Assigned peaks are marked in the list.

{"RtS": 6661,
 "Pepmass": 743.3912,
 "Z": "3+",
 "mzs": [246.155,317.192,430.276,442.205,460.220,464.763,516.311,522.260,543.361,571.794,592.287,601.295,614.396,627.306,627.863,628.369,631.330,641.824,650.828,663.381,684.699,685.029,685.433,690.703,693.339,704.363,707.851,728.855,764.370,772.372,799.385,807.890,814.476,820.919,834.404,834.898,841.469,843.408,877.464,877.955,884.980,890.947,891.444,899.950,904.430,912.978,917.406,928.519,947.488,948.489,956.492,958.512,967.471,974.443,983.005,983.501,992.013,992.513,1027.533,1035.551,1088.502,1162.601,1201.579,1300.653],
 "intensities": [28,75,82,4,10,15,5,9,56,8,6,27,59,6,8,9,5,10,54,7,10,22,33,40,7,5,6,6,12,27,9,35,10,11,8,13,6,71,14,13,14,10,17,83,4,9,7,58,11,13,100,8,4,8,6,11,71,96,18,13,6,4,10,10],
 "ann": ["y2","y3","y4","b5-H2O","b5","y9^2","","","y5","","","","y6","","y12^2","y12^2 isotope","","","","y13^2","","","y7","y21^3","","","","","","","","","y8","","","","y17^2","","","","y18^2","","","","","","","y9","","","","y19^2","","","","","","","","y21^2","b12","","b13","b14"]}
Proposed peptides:
1) GTPGFSGADLANLVNEAALLAAR, near certain, 99%
Precursor error: -3.6 ppm
Share of listed intensity explained: 39%
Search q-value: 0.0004
Observed mass: 2227.152 Da
Order not fixed by the main ion series: G1-T2, P3-G4, G7-L10, A22-R23

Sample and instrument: Proteins were proteolysed with trypsin. Recorded with CID fragmentation (instrument: LTQ Orbitrap Velos).